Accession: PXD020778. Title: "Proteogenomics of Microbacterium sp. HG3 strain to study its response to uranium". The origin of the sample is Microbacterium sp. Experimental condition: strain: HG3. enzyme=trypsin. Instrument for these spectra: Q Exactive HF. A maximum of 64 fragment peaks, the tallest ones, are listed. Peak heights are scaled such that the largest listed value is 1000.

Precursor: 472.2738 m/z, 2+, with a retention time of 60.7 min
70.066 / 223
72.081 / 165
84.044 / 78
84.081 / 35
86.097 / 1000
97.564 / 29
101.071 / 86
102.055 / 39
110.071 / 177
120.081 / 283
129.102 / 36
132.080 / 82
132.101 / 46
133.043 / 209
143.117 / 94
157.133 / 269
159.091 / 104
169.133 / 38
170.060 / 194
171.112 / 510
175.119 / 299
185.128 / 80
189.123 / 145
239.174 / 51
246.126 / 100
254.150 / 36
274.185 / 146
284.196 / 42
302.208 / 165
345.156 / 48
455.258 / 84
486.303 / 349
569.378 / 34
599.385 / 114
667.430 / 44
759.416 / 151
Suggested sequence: ALC(cam)LPTLR (confidence 0.95)
Molecular formula: C41H74N12O11S; Calculated mass: 942.5321 Da; Share of listed intensity explained: 49%; Cleavages seen: 4 of 7; Neutral mass: 942.533 Da
Fragment annotation:
- y(1), 175.119
- y(4), 486.303
- y(5), 599.385
- y(6), 759.416
- b(2), 185.128
- b(3), 345.156
- a(2), 157.133
- Imm-P, 70.066
- Imm-L/I, 86.097
- Imm-C(cam), 133.043